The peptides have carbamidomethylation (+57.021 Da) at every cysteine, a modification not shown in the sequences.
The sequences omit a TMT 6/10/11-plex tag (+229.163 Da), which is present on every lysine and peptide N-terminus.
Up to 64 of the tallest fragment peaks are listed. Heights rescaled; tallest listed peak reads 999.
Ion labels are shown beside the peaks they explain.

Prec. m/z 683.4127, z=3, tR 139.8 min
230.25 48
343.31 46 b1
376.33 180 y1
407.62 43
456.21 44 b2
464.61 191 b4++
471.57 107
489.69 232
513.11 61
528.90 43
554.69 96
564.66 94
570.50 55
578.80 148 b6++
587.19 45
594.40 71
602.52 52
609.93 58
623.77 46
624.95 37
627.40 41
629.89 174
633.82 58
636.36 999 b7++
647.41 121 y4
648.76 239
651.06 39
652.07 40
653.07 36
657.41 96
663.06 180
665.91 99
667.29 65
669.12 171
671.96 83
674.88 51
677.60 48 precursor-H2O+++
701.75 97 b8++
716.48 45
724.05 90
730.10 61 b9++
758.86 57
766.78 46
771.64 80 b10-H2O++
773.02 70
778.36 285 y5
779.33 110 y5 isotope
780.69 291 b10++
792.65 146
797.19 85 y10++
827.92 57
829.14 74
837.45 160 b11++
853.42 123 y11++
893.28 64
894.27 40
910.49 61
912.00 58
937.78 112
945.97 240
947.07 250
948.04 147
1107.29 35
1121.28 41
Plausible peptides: {"IIKNPMDMGTIK": "99%"}
PTMs: only the fixed ones; Elemental formula: C83[13C]12H165N18[15N]3O23S2; Mass error: +1.0 ppm; Bond coverage: 9 of 11; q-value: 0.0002; From protein: Bromodomain-containing protein 3 (BRD3, Q15059); Residues: 76-87; Taxon: Homo sapiens

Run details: The origin of the sample is Homo sapiens. The sample: run type: fraction series; material: hiPSC-derived pancreatic endocrine cells and adult pancreatic islets (mixed in TMT pool); extract: basic pH reversed-phase peptide fraction. Cleaved with trypsin. For these measurements the instrument was Orbitrap Fusion and fragmentation was done by CID. The fragment scans are low resolution (about ±0.5 m/z).